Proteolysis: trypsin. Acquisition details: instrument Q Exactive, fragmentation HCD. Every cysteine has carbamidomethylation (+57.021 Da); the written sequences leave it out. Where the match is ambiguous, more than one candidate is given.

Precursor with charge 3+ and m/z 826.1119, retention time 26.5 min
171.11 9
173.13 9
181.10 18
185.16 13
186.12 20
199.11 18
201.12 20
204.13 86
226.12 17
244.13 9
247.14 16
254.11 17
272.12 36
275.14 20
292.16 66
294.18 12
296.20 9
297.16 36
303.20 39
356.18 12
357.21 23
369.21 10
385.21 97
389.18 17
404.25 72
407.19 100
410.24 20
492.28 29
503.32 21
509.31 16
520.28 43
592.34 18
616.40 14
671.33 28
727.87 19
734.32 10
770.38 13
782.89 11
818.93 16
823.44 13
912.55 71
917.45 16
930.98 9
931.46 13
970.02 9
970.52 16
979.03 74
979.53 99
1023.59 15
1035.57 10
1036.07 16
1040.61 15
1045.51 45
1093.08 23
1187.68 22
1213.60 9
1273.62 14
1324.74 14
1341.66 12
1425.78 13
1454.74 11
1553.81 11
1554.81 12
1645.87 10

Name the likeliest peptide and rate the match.
* YKDLPTLGYTHFQPAQLVTVGK [99%]

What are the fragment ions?
171.11 int. LG, 173.13 int. VT-CO, 181.10 int. PT-H2O, 186.12 y2-H2O, 199.11 int. PT, 201.12 int. VT, 204.13 y2, 226.12 int. QP, 244.13 int. KD, 275.14 b2-NH3, 292.16 b2, 297.16 int. QPA, 303.20 y3, 357.21 int. KDL, 369.21 int. PTLG, 389.18 b3-H2O, 404.25 y4, 407.19 b3, 410.24 int. PAQL, 492.28 a4, 503.32 y5, 509.31 int. PAQLV, 520.28 b4, 616.40 y6, 782.89 b13++, 823.44 y15++, 912.55 y9, 970.02 y18-H2O++, 970.52 y18-NH3++, 979.03 y18++, 979.53 y18++ iso1, 1023.59 y10-NH3, 1035.57 y19++, 1036.07 y19++ iso1, 1040.61 y10, 1093.08 y20++, 1187.68 y11, 1324.74 y12, 1425.78 y13, 1645.87 y15

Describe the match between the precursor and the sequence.
Calculated m/z: 826.1127; error: -0.9 ppm.

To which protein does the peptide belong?
Adenylosuccinate lyase (Cthe_0741, A3DDE7, Acetivibrio thermocellus), residues 141 to 162.

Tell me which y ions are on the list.
y2, y3, y4, y5, y6, y9, y10, y11, y12, y13, y15, y18, y19 and y20.

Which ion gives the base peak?
m/z 407.19 = b3; the first 3 residues (YKD), charge 1+.